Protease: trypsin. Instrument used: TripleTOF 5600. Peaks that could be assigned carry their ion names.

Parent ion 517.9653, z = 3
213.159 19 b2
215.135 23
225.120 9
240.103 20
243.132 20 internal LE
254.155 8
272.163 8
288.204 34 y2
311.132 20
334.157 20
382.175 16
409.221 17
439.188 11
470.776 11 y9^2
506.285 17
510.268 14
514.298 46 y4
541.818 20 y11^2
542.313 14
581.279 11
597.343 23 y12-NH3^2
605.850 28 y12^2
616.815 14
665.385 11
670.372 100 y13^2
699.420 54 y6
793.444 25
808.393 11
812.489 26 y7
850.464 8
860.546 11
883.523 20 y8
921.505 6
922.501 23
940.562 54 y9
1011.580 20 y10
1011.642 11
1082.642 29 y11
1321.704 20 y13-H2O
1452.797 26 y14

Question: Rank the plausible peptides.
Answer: VLEQAAGALGKPELR
Est. probability: 99%
Not ruled out: nothing close

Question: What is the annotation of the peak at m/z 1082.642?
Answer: m/z 1082.642 corresponds to y11, i.e. the last 11 residues (AAGALGKPELR), charge 1+.

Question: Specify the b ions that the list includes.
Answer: b2.

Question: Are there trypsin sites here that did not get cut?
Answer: Zero.

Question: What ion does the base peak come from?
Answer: What appears at m/z 670.372 is y13^2, namely the last 13 residues (EQAAGALGKPELR), charge 2+.